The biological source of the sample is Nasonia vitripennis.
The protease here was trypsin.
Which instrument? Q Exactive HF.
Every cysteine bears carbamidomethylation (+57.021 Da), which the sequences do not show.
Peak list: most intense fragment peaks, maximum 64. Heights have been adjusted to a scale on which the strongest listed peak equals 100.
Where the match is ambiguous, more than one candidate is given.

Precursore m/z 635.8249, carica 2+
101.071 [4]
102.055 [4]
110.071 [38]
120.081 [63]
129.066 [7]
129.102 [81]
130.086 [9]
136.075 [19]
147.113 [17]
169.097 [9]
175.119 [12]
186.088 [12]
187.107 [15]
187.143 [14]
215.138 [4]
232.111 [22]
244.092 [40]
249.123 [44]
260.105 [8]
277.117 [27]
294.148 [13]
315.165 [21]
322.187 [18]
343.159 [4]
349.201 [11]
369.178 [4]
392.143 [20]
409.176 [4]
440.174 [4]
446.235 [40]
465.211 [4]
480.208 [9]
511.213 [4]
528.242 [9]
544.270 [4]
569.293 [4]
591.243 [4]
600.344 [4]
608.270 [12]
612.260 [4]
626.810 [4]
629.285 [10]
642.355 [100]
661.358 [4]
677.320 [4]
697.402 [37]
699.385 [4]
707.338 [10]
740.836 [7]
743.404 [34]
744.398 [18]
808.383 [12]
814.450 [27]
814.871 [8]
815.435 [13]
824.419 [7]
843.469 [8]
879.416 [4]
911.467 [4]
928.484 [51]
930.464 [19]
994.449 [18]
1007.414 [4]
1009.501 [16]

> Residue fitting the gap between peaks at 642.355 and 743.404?
The spacing of 101.049 matches threonine (T), whose residue mass is 101.048.

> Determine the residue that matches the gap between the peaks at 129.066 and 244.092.
Subtraction gives 115.026, which matches the residue mass of aspartate (D) (115.027).

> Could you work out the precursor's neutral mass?
Neutral mass: 1269.635 Da; formula: (m/z − 1.00728) × 2.

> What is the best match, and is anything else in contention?
1. GADVNATPVPSSR	secure, 99%

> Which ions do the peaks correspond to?
101.071 (a2), 129.066 (b2), 175.119 (y1), 244.092 (b3), 315.165 (a4), 343.159 (b4), 440.174 (b5-NH3), 446.235 (y4), 511.213 (b6-NH3), 528.242 (b6), 612.260 (b7-NH3), 626.810 (precursor-H2O 2+), 629.285 (b7), 642.355 (y6), 743.404 (y7), 808.383 (b9-NH3), 928.484 (y9), 1009.501 (b11)
Apparently also in the isolation window: FEDATVQADM(ox)K, charge 2, m/z 635.78; its peaks: 147.113 (y1), 277.117 (b2), 294.148 (y2), 392.143 (b3), 409.176 (y3), 480.208 (y4), 608.270 (y5), 707.338 (y6), 994.449 (y9)